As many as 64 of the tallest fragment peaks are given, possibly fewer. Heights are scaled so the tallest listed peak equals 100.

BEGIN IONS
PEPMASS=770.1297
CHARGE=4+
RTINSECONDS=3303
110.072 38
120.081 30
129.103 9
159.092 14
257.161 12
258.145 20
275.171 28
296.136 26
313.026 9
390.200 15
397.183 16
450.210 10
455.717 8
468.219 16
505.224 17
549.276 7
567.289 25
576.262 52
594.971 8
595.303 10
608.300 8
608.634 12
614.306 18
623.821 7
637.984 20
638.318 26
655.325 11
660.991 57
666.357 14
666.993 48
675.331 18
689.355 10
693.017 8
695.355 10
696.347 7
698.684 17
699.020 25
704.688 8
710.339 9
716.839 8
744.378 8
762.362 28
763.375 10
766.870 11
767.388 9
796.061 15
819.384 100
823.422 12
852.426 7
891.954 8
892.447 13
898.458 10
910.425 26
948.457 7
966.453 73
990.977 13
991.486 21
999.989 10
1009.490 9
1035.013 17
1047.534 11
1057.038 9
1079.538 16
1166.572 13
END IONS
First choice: TGHTAVVEDVSWHLLHESLFGSVADDQK
Confidence: 0.99
Elemental formula: C136H205N37O45 | Theoretical neutral mass: 3076.4890 Da | Matched intensity: 77% | Bond coverage: 23 of 27 | Source protein: Histone-binding protein RBBP4 (RBBP4, Q09028) | Location: 224-251 | Precursor neutral mass: 3076.490 Da
Labelled peaks:
* 275.171 = y2
* 390.200 = y3
* 505.224 = y4
* 576.262 = y5
* 675.331 = y6
* 762.362 = y7
* 819.384 = y8
* 966.453 = y9
* 1079.538 = y10
* 1166.572 = y11
* 716.839 = y13++
* 898.458 = y16++
* 991.486 = y17++
* 1035.013 = y18++
* 696.347 = y25++++
* 296.136 = b3
* 397.183 = b4
* 468.219 = b5
* 567.289 = b6
* 666.357 = b7
* 910.425 = b9
* 455.717 = b9++
* 1009.490 = b10
* 710.339 = b13++
* 766.870 = b14++
* 823.422 = b15++
* 549.276 = b15+++
* 891.954 = b16++
* 594.971 = b16+++
* 637.984 = b17+++
* 999.989 = b18++
* 666.993 = b18+++
* 704.688 = b19+++
* 129.103 = y1-H2O
* 257.161 = y2-H2O
* 258.145 = y2-NH3
* 450.210 = b5-H2O
* 990.977 = b18-H2O++
* 1047.534 = b19-H2O++
* 110.072 = Imm-H
* 120.081 = Imm-F
* 159.092 = Imm-W
* 595.303 = b16+++ isotope
* 638.318 = b17+++ isotope

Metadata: Sample species: Homo sapiens. Fragmentation method: HCD.